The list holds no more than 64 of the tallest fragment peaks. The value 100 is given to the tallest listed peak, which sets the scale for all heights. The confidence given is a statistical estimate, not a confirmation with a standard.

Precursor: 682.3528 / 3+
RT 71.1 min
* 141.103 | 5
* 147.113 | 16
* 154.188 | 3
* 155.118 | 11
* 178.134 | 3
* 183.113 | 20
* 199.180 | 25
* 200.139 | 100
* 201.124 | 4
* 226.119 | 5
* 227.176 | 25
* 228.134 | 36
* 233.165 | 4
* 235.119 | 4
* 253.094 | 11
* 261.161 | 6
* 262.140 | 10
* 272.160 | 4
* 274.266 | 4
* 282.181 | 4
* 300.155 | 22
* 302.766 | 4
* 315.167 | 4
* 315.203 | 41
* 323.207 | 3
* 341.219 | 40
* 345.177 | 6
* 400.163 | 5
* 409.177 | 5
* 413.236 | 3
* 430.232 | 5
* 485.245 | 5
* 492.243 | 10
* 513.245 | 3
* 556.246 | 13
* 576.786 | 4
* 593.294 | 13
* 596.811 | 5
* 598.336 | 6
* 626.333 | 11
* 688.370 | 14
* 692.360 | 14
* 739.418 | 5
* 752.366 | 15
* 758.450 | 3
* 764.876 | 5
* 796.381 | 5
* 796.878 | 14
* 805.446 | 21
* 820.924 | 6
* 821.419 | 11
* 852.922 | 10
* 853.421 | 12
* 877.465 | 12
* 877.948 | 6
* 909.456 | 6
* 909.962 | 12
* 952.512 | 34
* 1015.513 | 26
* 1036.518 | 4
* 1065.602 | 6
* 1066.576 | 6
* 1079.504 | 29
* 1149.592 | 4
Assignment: NLLLLFDHPTEPVFM[Oxidation]DK (almost certain)
Modified residues: oxidation on M15
Theoretical neutral mass: 2044.0339 Da
Mass error: +1.3 ppm
Share of listed intensity explained: 51%
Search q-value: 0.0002
Observed mass: 2044.037 Da
Residues the ladder does not order: N1-L2, L5-H8, P9-E11, P12-V13
Fragment annotation: y1 at 147.113, a2 at 200.139, b2 at 228.134, y2 at 262.140, b3-H2O at 323.207, b3 at 341.219, y3-CH4SO at 345.177, internal-FDH at 400.163, y3 at 409.177, y4-CH4SO at 492.243, internal-LFDH at 513.245, y4 at 556.246, y6-CH4SO at 688.370, y6 at 752.366, y13++ at 796.381, y14-CH4SO++ at 820.924, y14-CH4SO++ M+1 at 821.419, y14++ at 852.922, y14++ M+1 at 853.421, y15-CH4SO++ at 877.465, y15++ at 909.456, y15++ M+1 at 909.962, y9-CH4SO at 1015.513, y9 at 1079.504
Likely interfering peptide: ADIIFLVYDPAK (2+, m/z 682.88): b3 at 300.155, y3 at 315.203, y4 at 430.232, y5 at 593.294, y6 at 692.360, y7 at 805.446, y8 at 952.512, y9 at 1065.602

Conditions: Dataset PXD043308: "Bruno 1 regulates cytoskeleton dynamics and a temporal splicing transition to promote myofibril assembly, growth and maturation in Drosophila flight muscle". Species sampled: Drosophila melanogaster. The sample: material: flight muscle. The peptides come from proteins digested with trypsin. The peptide ions were fragmented by HCD; the mass spectrometer was Q Exactive HF.